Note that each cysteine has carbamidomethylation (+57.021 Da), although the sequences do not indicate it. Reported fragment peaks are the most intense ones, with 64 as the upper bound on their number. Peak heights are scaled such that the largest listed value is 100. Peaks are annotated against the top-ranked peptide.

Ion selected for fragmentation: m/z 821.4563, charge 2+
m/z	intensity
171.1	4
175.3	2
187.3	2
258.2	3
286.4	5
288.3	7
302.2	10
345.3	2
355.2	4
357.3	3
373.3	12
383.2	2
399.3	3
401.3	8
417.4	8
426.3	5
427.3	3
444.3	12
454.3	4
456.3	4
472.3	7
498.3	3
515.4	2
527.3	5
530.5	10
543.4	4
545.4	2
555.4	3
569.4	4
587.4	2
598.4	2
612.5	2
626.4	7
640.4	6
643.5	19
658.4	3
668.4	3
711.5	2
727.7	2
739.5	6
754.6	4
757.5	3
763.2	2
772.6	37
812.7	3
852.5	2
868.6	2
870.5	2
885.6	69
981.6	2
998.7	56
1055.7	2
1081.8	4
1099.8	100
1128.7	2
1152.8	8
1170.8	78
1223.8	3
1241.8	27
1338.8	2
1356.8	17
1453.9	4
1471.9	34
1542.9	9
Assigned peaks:
y1 +R	175.3
y2 +L	288.3
y3 +E	417.4
y4 +L	530.5
y5 +L	643.5
y6 +E	772.6
y7 +L	885.6
y8 +L	998.7
y9 +T	1099.8
y10 +A	1170.8
y11 +A	1241.8
y12 +D	1356.8
y13 +D	1471.9
y14 +A	1542.9
b2 +VA	171.1
b3 +D	286.4
b4 +D	401.3
b5 +A	472.3
b6 +A	543.4
b8 +TL	757.5
b9 +L	870.5
y3-H2O	399.3
y6-H2O	754.6
y7-NH3	868.6
y9-H2O	1081.8
y10-H2O	1152.8
y11-H2O	1223.8
y12-H2O	1338.8
y13-H2O	1453.9
b4-H2O	383.2
b5-H2O	454.3
b8-H2O	739.5
b9-H2O	852.5
a3	258.2
a4	373.3
a5	444.3
a6	515.4
precursor-H2O 2+	812.7
Best match: VADDAATLLELLELR (secure)
Formula: C72H124N18O25
Calculated monoisotopic mass: 1640.8985 Da
Backbone bonds with an ion: 14 of 14
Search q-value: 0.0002
Neutral mass: 1640.898 Da

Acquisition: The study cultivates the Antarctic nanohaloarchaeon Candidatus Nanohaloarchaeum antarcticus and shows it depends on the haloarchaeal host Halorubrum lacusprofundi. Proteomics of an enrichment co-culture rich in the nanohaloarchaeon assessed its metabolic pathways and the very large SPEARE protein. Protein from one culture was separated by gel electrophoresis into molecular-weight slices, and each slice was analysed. The sample: run type: fraction series; organism: Candidatus Nanohaloarchaeum antarcticus with Halorubrum lacusprofundi (enrichment co-culture); material: cells (whole cell protein extract); extract: SDS-PAGE gel slice, in-gel trypsin digest; fraction: gel slice 52-95 kDa. Enzyme: trypsin. The instrument used was Orbitrap Fusion Lumos. Fragment tolerance: 0.5 m/z.